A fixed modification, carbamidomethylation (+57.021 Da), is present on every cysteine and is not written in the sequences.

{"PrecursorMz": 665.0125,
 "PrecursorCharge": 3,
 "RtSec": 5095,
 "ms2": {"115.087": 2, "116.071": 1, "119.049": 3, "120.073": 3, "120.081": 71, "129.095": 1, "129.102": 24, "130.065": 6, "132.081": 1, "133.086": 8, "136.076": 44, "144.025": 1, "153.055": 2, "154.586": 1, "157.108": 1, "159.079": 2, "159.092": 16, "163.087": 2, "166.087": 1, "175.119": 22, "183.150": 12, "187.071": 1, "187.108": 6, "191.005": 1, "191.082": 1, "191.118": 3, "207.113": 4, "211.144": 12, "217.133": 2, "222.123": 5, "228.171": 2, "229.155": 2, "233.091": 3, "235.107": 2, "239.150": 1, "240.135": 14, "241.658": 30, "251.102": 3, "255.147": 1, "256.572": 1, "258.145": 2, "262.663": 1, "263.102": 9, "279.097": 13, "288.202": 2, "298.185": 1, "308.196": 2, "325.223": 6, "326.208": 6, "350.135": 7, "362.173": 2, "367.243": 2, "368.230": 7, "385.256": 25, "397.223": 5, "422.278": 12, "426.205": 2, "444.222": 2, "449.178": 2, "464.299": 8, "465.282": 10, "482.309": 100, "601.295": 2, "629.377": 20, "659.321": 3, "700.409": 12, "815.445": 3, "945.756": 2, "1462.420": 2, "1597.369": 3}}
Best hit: EKPLWFDVYDAFPPLR
Conf.: firm
Share of listed intensity explained: 78% | Backbone bonds with an ion: 8 of 15 | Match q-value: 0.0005 | From protein: Small ribosomal subunit protein mS23 (MRPS23, Q9Y3D9)
Labelled peaks: 120.081 -> immonium F, 136.076 -> immonium Y, 157.108 -> y1-H2O+, 159.092 -> immonium W, 175.119 -> y1+, 183.150 -> int(PL-CO), 187.071 -> int(DA), 211.144 -> int(PL), 235.107 -> int(FD-CO), 240.135 -> b2-H2O+, 241.658 -> y4++, 251.102 -> int(YD-CO), 258.145 -> b2+, 263.102 -> int(FD), 279.097 -> int(YD), 288.202 -> y2+, 308.196 -> int(PPL), 350.135 -> int(YDA), 362.173 -> int(FDV), 367.243 -> y3-H2O+, 368.230 -> y3-NH3+, 385.256 -> y3+, 397.223 -> int(PLW), 464.299 -> y4-H2O+, 465.282 -> y4-NH3+, 482.309 -> y4+, 629.377 -> y5+, 659.321 -> int(PLWFD), 700.409 -> y6+, 815.445 -> y7+

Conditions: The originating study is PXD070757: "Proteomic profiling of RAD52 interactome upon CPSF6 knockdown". Organism of origin: Homo sapiens. The protein sample was treated with trypsin for digestion. Fragment spectra were generated by HCD and measured on Q Exactive.